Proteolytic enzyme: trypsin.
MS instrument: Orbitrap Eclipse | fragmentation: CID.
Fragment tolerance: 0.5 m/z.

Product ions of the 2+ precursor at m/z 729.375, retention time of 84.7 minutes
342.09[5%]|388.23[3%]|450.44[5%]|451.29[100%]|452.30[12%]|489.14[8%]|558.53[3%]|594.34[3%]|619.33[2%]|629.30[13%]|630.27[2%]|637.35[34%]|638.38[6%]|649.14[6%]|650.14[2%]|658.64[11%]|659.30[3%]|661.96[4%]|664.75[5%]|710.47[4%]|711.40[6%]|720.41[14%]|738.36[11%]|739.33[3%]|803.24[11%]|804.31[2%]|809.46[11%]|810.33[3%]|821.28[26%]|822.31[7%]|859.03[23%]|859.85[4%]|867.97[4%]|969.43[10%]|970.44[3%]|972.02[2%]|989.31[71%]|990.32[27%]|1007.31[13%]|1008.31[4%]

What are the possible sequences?
1. (ac)-VEAFC(cam)ATWK(tmtpro) 99%

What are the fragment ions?
y(1) at 451.29; b(8)-H2O at 989.31; y(2) at 637.35; b(8)-H2O iso1 at 990.32; b(7) at 821.28; b(8) at 1007.31; y(1) iso1 at 452.30; y(8)++ at 658.64; b(7)-H2O at 803.24; y(4) at 809.46; y(3) at 738.36; y(5) at 969.43; b(4) at 489.14; b(7) iso1 at 822.31; y(2) iso1 at 638.38; b(5) at 649.14; b(3) at 342.09; b(8) iso1 at 1008.31; y(7)++ at 594.34; y(3) iso1 at 739.33; y(4) iso1 at 810.33; y(5) iso1 at 970.44; b(5) iso1 at 650.14; y(2)-H2O at 619.33; b(7)-H2O iso1 at 804.31